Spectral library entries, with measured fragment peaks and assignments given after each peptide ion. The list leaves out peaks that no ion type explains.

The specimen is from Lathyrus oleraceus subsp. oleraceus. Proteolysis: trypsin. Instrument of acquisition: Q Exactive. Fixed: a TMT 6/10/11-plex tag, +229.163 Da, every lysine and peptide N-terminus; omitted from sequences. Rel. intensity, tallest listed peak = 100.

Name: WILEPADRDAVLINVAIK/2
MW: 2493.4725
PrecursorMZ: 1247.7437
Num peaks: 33
214.118 4 int NV
230.170 100 cleaved tag
359.250 3 y1-NH3
376.275 62 y1
388.254 16 a1
416.249 54 b1
489.360 26 y2
501.340 9 a2
529.333 46 b2
560.396 26 y3
642.417 29 b3
659.464 8 y4
663.357 3 b9(2+)
743.469 4 a4
771.459 45 b4
773.507 13 y5
861.497 3 b13(2+)
886.594 5 y6
918.517 7 b14(2+)
999.678 6 y7
1054.577 10 b7
1169.782 3 y9
1308.683 4 b9-NH3
1325.707 11 b9
1440.909 20 y11
1495.814 8 b11
1608.886 20 b12
1724.028 27 y14
1836.026 31 b14
1935.093 8 b15
1966.157 5 y16
2006.137 13 b16
2494.488 58 precursor
Confidence: 0.99

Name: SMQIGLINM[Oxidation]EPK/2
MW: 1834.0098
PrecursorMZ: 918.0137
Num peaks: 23
228.134 2 int IN
230.170 71 cleaved tag
260.106 2 int MQ
289.207 7 a1
317.202 23 b1
376.275 11 y1
420.247 6 a2
448.243 25 b2
473.329 100 y2
548.305 17 a3
576.301 61 b3
584.363 6 y3-H2O
602.373 5 y3
661.391 8 a4
685.410 5 y4-CH4SO
689.386 19 b4
746.406 45 b5
799.451 6 y5-CH4SO
831.497 13 a6
842.466 5 b6-NH3
859.491 34 b6
972.580 20 b7
1082.646 10 y8-CH4SO
Confidence: 0.99

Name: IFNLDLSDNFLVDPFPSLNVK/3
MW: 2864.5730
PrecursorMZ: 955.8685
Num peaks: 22
120.081 41 immonium F
230.170 60 cleaved tag
315.259 8 a1
317.110 7 int SDN
343.253 16 b1
376.275 50 y1
443.781 7 y6(2+)
475.343 13 y2
490.324 12 b2
589.386 20 y3
604.364 39 b3
702.469 20 y4
717.454 14 b4
789.503 12 y5
832.477 100 b5
886.557 50 y6
945.560 14 b6
1033.621 7 y7
1130.677 21 y8
1147.622 11 b8
1261.662 19 b9
1408.735 25 b10
Confidence: 0.99

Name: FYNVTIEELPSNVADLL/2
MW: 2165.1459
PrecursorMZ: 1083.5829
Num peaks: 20
157.097 8 int PS-CO
167.081 10 int PS-H2O
185.092 11 int PS
214.119 8 int NV
230.170 19 cleaved tag
281.124 27 int PSN-H2O
299.135 46 int PSN
377.239 31 b1
398.203 19 int PSNV
540.302 28 b2
584.265 13 int PSNVAD
626.350 13 a3
654.346 47 b3
725.418 22 a4
753.413 44 b4
836.452 23 b5-H2O
854.462 100 b5
967.545 22 b6
1096.589 60 b7
1225.640 53 b8
Confidence: 0.99

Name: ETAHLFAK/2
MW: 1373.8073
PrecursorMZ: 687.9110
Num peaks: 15
110.071 8 immonium H
230.170 100 cleaved tag
331.217 9 a1
359.213 16 b1
376.275 23 y1
432.265 3 a2
447.313 7 y2
460.260 10 b2
503.303 7 a3
531.298 18 b3
594.381 18 y3
640.360 7 a4
668.355 27 b4
707.464 11 y4
781.443 7 b5
Confidence: 0.99